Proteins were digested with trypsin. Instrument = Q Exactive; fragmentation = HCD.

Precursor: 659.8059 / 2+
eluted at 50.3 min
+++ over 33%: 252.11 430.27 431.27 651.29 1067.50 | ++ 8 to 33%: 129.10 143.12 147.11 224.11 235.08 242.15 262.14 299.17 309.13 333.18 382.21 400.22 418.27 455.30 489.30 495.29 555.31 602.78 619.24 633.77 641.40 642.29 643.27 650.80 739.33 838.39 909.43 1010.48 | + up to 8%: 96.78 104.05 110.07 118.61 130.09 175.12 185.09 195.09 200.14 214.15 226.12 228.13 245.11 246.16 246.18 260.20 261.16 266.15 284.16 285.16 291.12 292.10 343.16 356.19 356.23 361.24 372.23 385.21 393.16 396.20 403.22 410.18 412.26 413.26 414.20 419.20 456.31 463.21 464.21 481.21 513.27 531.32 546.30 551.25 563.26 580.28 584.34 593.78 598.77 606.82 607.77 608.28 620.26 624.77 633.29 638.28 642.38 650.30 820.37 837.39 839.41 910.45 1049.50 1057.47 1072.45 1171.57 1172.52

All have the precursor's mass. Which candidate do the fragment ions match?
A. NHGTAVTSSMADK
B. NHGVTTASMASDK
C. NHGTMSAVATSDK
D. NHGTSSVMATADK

Option A. How many b and y ions match? 18 for A, 11 for B, 11 for C and 12 for D.

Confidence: 99%
Peak identities:
| m/z | ion |
|---|---|
| 147.11 | y1 |
| 262.14 | y2 |
| 333.18 | y3 |
| 464.21 | y4 |
| 551.25 | y5 |
| 638.28 | y6 |
| 739.33 | y7 |
| 838.39 | y8 |
| 909.43 | y9 |
| 1010.48 | y10 |
| 1067.50 | y11 |
| 602.78 | y12 2+ |
| 252.11 | b2 |
| 309.13 | b3 |
| 410.18 | b4 |
| 481.21 | b5 |
| 580.28 | b6 |
| 1057.47 | b11 |
| 129.10 | y1-H2O |
| 130.09 | y1-NH3 |
| 245.11 | y2-NH3 |
| 1049.50 | y11-H2O |
| 593.78 | y12-H2O 2+ |
| 235.08 | b2-NH3 |
| 291.12 | b3-H2O |
| 292.10 | b3-NH3 |
| 463.21 | b5-H2O |
| 419.20 | b9-H2O 2+ |
| 224.11 | a2 |
| 650.80 | precursor-H2O 2+ |
| 651.29 | precursor-NH3 2+ |
| 195.09 | internal HG |
| 104.05 | immonium M |
| 110.07 | immonium H |